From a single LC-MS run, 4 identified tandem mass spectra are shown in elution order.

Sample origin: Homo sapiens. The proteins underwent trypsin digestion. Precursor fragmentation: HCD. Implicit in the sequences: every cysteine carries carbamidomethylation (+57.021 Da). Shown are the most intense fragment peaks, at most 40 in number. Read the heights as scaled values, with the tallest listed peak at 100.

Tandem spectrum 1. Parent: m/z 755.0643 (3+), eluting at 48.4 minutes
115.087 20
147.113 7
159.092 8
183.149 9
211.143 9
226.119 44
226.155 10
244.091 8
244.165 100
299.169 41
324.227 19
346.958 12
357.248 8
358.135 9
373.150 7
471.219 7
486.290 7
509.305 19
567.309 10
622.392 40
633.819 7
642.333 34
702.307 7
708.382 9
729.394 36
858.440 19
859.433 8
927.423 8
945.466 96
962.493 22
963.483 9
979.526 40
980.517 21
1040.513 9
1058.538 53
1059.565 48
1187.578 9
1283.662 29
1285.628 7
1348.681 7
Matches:
- LGQPLLNENPQLSEGWEIPK via the M+1 peak | 90%
Peak annotations: y1 147.113, immonium W 159.092, int PL-CO 183.149, int PL 211.143, int QP 226.119, y2-H2O 226.155, int NE 244.091, y2 244.165, b3 299.169, int PLL 324.227, y3 357.248, int NEN 358.135, int EGW 373.150, int LNEN 471.219, y4 486.290, b5 509.305, int PLLNE 567.309, b6 622.392, y11-NH3(2+) 633.819, y11(2+) 642.333, y6 729.394, y7 858.440, y8 945.466, b9-NH3 962.493, b9 979.526, y9 1058.538, y11 1283.662

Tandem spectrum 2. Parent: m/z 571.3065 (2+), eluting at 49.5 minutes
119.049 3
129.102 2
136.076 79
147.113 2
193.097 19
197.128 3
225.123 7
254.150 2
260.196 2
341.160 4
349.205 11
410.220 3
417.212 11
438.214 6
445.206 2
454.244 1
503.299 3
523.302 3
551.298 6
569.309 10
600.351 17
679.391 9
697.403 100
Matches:
- (-17.03)-QLGYPPGWLK | 99%
Peak annotations: y1-H2O 129.102, immonium Y 136.076, y1 147.113, a2 197.128, b2 225.123, a3 254.150, y2 260.196, int PGW 341.160, y6(2+) 349.205, a4 417.212, int PPGW 438.214, b4 445.206, int PGWL 454.244, y4 503.299, int PPGWL 551.298, y5 600.351, y6 697.403

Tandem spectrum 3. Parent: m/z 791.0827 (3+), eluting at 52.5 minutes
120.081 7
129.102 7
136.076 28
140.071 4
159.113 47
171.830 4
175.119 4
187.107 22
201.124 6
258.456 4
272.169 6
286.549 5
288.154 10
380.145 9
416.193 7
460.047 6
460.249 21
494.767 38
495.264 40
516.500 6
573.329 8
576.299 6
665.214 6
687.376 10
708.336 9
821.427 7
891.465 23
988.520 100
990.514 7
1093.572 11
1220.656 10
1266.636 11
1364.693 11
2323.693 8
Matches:
- SVTYDLSKLVNYPGFNISTPR | 99%
Peak annotations: immonium F 120.081, immonium Y 136.076, a2 159.113, y1 175.119, b2 187.107, int VT 201.124, y2 272.169, b3 288.154, int TYD 380.145, int PGFN 416.193, y4 460.249, y9(2+) 494.767, b9-H2O(2+) 495.264, y5 573.329, y10(2+) 576.299, y6 687.376, y8 891.465, y9 988.520, b9-NH3 990.514, b11 1220.656, y12 1364.693

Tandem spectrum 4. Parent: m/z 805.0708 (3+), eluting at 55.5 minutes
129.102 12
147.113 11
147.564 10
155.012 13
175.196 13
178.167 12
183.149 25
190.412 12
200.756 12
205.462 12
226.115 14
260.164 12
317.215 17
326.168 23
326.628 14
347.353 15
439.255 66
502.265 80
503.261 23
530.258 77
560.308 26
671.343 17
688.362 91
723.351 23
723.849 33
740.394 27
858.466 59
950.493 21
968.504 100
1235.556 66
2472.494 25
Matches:
- FPDGIPLLDPIDDM(+15.99)GIQDQGLK | 90%
Peak annotations: y1-H2O 129.102, y1 147.113, y3 317.215, int LDP 326.168, int PLLD 439.255, a5 502.265, y9(2+) 503.261, b5 530.258, y5 560.308, y6-NH3 671.343, y6 688.362, y13(2+) 723.351, y13(2+) 13C 723.849, b7 740.394, y8 858.466, b9-H2O 950.493, b9 968.504, y11 1235.556